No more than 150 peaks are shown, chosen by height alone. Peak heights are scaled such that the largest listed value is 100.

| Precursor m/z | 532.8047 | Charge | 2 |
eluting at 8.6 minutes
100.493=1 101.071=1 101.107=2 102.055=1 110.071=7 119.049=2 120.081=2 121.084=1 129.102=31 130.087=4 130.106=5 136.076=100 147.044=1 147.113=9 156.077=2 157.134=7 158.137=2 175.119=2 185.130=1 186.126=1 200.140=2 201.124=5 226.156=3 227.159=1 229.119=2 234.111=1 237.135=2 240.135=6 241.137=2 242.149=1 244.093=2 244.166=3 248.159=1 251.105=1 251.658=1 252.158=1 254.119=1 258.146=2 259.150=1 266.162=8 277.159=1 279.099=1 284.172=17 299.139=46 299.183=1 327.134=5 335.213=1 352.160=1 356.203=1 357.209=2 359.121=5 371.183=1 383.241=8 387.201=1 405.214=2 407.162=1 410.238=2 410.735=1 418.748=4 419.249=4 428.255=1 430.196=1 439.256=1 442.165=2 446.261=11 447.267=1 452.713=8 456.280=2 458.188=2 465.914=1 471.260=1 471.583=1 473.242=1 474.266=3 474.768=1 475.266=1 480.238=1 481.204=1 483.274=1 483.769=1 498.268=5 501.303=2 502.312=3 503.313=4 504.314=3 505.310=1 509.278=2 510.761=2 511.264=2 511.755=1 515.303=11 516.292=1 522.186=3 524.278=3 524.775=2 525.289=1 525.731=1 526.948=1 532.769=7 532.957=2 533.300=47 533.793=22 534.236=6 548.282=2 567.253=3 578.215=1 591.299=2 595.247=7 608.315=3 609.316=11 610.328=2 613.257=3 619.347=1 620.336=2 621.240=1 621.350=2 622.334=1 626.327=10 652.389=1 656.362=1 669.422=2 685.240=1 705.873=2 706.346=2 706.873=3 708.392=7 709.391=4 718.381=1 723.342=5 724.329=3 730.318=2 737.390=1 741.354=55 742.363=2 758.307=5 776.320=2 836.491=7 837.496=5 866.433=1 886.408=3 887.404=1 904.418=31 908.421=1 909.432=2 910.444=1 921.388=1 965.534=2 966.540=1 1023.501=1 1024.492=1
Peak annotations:
y1 +K 147.113
y2 +T 248.159
y4 +PT 446.261
y5 +Y 609.316
y6 +V 708.392
y7 +K 836.491
y7++ 418.748
y8 +E 965.534
y8++ 483.274
b2 +VE 229.119
b3 +K 357.209
b4 +V 456.280
b5 +Y 619.347
y1-H2O 129.102
y1-NH3 130.087
y4-H2O 428.255
y7-NH3++ 410.238
y8-H2O++ 474.266
b4-NH3 439.256
a2 201.124
Imm-K 101.107
Imm-E 102.055
Imm-Y 136.076
y1-H2O isotope 130.106
y7++ isotope 419.249
y4 isotope 447.267
y8-H2O++ isotope 474.768
y8-H2O++ 2nd isotope 475.266
y6 isotope 709.391
y7 isotope 837.496
y8 isotope 966.540
Peptide candidates:
1. VEKVYPTTK	99%
Mods: none
Monoisotopic mass: 1063.5914 Da
Cleavages seen: 7 of 8
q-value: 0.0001
Residues the ladder does not order: P6-T7

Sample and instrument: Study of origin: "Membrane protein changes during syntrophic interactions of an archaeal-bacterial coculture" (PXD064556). Species in the dataset: Nitratidesulfovibrio vulgaris str. Hildenborough and Methanococcus maripaludis S2. Sample conditions: treatment: monoculture; material: whole cells; medium: CCMA medium, anaerobic, 37 °C; time: stationary phase. Cleaved with trypsin. The mass spectrometer used was Orbitrap Exploris 480, with HCD as the fragmentation method.